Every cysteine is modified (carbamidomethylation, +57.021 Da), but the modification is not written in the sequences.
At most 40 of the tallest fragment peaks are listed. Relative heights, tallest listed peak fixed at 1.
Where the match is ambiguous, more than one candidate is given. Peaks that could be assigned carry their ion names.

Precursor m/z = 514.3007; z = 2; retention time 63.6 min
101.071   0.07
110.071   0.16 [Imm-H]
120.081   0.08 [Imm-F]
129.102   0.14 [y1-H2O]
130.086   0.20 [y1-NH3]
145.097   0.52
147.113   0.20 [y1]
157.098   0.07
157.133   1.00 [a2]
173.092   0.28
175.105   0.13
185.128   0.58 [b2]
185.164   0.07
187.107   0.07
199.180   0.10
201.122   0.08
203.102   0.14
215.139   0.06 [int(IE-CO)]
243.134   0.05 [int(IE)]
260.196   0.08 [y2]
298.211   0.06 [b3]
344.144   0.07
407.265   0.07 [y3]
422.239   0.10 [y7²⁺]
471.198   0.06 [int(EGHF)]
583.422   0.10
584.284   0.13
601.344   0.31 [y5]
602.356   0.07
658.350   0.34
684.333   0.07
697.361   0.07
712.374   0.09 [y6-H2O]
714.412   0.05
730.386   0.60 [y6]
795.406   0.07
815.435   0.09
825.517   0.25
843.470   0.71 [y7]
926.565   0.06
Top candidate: ALIEGHFLK (prob. 99%)
Mods: none | Calculated monoisotopic mass: 1026.5862 Da | Error: +0.6 ppm | Bond coverage: 6 of 8 | Neutral mass: 1026.587 Da

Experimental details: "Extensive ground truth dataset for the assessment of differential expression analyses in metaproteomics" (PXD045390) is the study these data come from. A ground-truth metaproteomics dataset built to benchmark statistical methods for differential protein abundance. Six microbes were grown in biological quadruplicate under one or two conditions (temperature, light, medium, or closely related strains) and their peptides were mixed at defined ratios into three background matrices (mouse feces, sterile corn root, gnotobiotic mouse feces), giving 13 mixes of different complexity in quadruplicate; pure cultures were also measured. Enzyme used for proteolysis: trypsin. The peptide ions were fragmented by HCD; the mass spectrometer was Orbitrap Exploris 480.